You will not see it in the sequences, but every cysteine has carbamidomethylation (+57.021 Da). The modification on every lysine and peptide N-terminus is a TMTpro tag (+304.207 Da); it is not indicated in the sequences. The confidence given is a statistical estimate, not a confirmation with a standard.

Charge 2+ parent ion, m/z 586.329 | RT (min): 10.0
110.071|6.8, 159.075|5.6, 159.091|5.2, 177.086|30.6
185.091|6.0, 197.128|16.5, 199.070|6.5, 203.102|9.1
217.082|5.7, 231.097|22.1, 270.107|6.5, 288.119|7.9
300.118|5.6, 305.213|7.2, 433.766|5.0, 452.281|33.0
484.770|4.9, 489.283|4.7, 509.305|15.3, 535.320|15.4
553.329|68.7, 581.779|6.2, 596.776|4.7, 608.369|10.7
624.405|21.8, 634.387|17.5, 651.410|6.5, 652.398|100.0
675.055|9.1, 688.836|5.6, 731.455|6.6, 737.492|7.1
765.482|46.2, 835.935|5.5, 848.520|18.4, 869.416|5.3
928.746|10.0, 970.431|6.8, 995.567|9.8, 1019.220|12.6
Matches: {"FTVLTESA": "98%"}
PTMs: only the fixed ones; Explained intensity: 71%; Backbone bonds with an ion: 5 of 7; Species: Homo sapiens; Cleavage: one end was not made by the enzyme; Residues whose order the peaks leave open: T5-E6, S7-A8
Ions assigned: 177.086 y2, 452.281 b1, 553.329 b2, 652.398 b3, 765.482 b4, 995.567 b6, 159.075 y2-18, 288.119 y3-18, 535.320 b2-18, 634.387 b3-18, 848.520 b5-18, 624.405 a3, 199.070 internal ES-18, 203.102 internal TE-28, 217.082 internal ES, 231.097 internal TE, 305.213 tag ion

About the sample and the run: The analysed material came from Homo sapiens. Urea lysis, LysC/trypsin digestion, HLB desalting, TMT labelling with a pooled internal standard per batch, high-pH reversed-phase offline fractionation, nano C18 180-min gradient, data-dependent HCD MS/MS on Orbitrap Astral. Sample conditions: run type: fraction series; material: spinal cord tissue; extract: high-pH reversed-phase peptide fraction; fraction: 86. Protease for the digest: trypsin. Data were collected with HCD fragmentation on Orbitrap Astral.